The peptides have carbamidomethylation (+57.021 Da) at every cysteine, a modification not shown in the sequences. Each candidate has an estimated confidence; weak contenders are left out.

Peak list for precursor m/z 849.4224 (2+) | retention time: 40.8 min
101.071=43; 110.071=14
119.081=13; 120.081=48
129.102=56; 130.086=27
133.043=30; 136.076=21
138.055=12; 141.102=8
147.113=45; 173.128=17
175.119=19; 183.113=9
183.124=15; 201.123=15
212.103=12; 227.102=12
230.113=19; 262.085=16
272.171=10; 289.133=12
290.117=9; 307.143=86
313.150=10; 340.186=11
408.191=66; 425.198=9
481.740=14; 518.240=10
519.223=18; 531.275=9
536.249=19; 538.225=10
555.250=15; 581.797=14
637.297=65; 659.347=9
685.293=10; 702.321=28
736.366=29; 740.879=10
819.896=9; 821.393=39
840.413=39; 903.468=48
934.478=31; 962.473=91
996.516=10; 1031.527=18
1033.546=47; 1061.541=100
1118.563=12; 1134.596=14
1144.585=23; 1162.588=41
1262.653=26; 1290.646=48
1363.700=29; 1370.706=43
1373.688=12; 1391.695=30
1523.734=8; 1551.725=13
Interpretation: (+26.02)-RENEFFIVTQTCK
Match confidence: 80%
Assigned peaks: 101.07 is immonium Q | 120.08 is immonium F | 129.10 is y1-H2O | 130.09 is y1-NH3 | 133.04 is immonium C(cam) | 147.11 is y1 | 173.13 is VT-CO internal | 183.11 is VT-H2O internal | 183.12 is b1 | 201.12 is VT internal | 212.10 is TQ-H2O internal | 230.11 is TQ internal | 262.09 is TC internal | 289.13 is y2-H2O | 290.12 is y2-NH3 | 307.14 is y2 | 408.19 is y3 | 425.20 is b6 2+ | 481.74 is b7 2+ | 518.24 is y4-H2O | 519.22 is y4-NH3 | 531.28 is b8 2+ | 536.25 is y4 | 538.23 is b4-NH3 | 555.25 is b4 | 581.80 is b9 2+ | 637.30 is y5 | 685.29 is b5-NH3 | 702.32 is b5 | 736.37 is y6 | 840.41 is p-H2O 2+ | 934.48 is a7 | 962.47 is b7 | 996.52 is y8 | 1033.55 is a8 | 1061.54 is b8 | 1134.60 is a9 | 1144.59 is b9-H2O | 1162.59 is b9 | 1262.65 is a10 | 1290.65 is b10 | 1363.70 is a11 | 1373.69 is b11-H2O | 1391.70 is b11 | 1523.73 is a12 | 1551.73 is b12

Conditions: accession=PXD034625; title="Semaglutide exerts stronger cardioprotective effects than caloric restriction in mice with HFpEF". organism=Mus musculus. Recorded for this sample: material: blood plasma. Proteins were proteolysed with trypsin. How were the ions fragmented? By HCD.